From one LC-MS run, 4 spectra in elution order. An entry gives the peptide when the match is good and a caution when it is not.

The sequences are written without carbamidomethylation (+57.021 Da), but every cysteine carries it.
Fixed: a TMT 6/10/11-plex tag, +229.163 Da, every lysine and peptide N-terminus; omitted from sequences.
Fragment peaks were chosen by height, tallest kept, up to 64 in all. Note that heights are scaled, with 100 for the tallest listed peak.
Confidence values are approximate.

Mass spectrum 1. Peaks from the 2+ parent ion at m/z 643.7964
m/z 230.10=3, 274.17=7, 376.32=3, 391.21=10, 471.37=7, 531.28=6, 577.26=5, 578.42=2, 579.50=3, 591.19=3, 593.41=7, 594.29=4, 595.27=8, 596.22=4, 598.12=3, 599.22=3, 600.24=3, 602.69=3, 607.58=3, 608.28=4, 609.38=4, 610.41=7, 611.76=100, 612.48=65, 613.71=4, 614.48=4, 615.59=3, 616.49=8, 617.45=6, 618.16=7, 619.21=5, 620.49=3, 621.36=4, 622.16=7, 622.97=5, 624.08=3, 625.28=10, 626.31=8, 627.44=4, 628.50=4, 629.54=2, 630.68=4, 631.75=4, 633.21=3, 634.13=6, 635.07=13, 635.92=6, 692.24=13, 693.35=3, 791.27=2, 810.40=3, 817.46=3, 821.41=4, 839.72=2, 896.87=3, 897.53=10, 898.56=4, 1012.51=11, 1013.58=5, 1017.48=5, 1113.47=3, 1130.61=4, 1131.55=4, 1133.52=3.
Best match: AFEDEM(+15.99)SGR - 50%; something unlisted - 50%
Fragment ions: 595.27 y5, 635.07 p-H2O++, 692.24 b4

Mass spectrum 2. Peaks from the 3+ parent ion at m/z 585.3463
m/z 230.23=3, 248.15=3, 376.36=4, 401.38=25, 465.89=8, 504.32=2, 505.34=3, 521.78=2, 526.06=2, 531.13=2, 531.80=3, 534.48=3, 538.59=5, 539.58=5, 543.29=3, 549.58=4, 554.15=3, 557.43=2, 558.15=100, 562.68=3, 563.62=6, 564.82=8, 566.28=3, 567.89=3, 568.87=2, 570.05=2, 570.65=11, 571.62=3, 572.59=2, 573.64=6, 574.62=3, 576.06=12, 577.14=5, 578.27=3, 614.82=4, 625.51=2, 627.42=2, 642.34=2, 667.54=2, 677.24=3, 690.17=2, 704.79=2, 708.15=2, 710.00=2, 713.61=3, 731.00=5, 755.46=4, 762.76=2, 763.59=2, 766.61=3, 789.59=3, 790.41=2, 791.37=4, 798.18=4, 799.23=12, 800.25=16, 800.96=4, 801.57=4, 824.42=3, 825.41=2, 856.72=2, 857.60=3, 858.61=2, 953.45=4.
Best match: VKDEFTAEK - 95%
Protein: Microtubule-associated protein 2 (Map2, P20357)
Residues the ladder does not order: V1-D3, F5-T6
Fragment ions: 376.36 y1, 401.38 b3++, 505.34 y2, 558.15 y3-H2O, 576.06 y3, 577.14 y3 isotope, 801.57 b3, 824.42 y5, 953.45 y6

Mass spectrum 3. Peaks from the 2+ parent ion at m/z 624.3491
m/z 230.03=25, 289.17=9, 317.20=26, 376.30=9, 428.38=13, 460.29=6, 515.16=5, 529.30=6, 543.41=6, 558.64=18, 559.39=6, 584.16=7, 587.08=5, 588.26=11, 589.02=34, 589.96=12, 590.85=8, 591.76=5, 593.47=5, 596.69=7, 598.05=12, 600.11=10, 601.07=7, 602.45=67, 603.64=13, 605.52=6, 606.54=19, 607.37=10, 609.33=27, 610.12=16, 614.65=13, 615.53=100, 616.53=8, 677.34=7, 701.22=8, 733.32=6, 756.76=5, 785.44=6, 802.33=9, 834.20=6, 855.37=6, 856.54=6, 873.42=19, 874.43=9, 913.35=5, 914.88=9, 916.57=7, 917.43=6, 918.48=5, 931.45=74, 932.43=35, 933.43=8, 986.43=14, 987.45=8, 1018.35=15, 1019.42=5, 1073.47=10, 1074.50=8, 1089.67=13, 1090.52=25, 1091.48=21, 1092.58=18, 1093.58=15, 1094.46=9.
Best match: SPTWTALSR - 98%
Protein: Sodium/potassium-transporting ATPase subunit alpha-2 (Atp1a2, Q6PIE5)
Residues the ladder does not order: P2-T3
Fragment ions: 289.17 a1, 317.20 b1, 515.16 b3, 529.30 y5-H2O, 615.53 p-H2O++, 701.22 b4, 733.32 y6, 802.33 b5, 855.37 b6-H2O, 873.42 b6, 874.43 b6 isotope, 913.35 y8-H2O, 931.45 y8, 932.43 y8 isotope, 986.43 b7, 987.45 b7 isotope, 1073.47 b8, 1074.50 b8 isotope

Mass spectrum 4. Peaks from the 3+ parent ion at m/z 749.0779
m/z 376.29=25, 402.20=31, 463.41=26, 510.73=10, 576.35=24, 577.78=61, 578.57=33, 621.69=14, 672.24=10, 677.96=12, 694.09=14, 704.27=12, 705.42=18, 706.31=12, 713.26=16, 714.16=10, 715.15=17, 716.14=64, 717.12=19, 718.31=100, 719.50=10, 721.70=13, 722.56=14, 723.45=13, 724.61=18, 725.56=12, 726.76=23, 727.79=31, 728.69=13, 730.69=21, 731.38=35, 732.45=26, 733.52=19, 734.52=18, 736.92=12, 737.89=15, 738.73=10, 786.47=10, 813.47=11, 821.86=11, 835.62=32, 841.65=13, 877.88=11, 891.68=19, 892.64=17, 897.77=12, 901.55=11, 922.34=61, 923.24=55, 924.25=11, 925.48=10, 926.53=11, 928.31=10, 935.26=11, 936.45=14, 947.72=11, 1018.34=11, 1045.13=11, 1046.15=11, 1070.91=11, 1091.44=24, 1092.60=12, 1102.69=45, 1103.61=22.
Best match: GDARPAEIDSLWEISK - 98%
Protein: NADH dehydrogenase [ubiquinone] flavoprotein 1, mitochondrial (Ndufv1, Q91YT0)
Residues the ladder does not order: G1-D2, A3-E7, I8-D9, S10-L11
Fragment ions: 376.29 y1, 402.20 b2, 463.41 y2, 576.35 y3, 577.78 b9++, 677.96 b11++, 705.42 y4, 835.62 b13++, 922.34 y14++, 926.53 b7, 1091.44 y7, 1092.60 y7 isotope

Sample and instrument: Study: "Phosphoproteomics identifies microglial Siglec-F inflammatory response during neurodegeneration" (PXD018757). The sample analysed here came from Mus musculus. Experimental condition: method: TMT labelled, phosphopeptide enrichment, LC-MS/MS. The peptides result from digestion with trypsin. Fragmentation by CID. The fragment scans are low resolution (about ±0.5 m/z).